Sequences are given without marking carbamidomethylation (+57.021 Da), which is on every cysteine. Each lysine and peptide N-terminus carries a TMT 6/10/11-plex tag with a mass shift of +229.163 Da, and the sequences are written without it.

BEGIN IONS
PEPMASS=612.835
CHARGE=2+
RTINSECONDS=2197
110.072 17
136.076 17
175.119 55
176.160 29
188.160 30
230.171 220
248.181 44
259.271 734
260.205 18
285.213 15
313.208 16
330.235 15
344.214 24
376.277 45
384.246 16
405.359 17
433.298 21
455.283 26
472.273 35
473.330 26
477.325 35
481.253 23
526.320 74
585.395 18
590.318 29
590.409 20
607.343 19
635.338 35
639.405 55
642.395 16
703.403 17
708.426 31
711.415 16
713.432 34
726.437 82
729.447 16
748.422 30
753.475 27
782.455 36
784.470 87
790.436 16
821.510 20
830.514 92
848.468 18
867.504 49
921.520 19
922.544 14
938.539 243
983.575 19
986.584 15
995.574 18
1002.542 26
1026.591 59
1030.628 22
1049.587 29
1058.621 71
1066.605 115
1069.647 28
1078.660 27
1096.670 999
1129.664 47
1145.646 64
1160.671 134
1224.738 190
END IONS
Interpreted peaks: 175.119 [y(1)] | 230.171 [whole tag] | 384.246 [b(2)-CH4SO] | 455.283 [b(3)-CH4SO] | 526.320 [b(4)-CH4SO] | 590.318 [b(4)] | 639.405 [b(5)-CH4SO] | 642.395 [y(6)-CH4SO] | 703.403 [b(5)] | 713.432 [y(7)-CH4SO] | 726.437 [b(6)-CH4SO] | 784.470 [y(8)-CH4SO] | 790.436 [b(6)] | 848.468 [y(8)]
Likeliest peptide: M[Oxidation]AAAISLM[Oxidation]R
Estimated probability: 0.90
Alternatives: none found
Matched intensity: 17% | Bond coverage: 5 of 8 | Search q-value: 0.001 | Protein match: Uncharacterized protein SkfG (skfG, O31429) | Species: Bacillus subtilis | Residues the ladder does not order: L7-M8

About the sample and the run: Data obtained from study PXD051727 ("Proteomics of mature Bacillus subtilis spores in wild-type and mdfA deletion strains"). Organism: Bacillus subtilis PY79. Sample details: strain: PY79; material: mature spores; extract: high pH reversed-phase peptide fraction; fraction: 5. Digest: trypsin. Spectra from Orbitrap Fusion.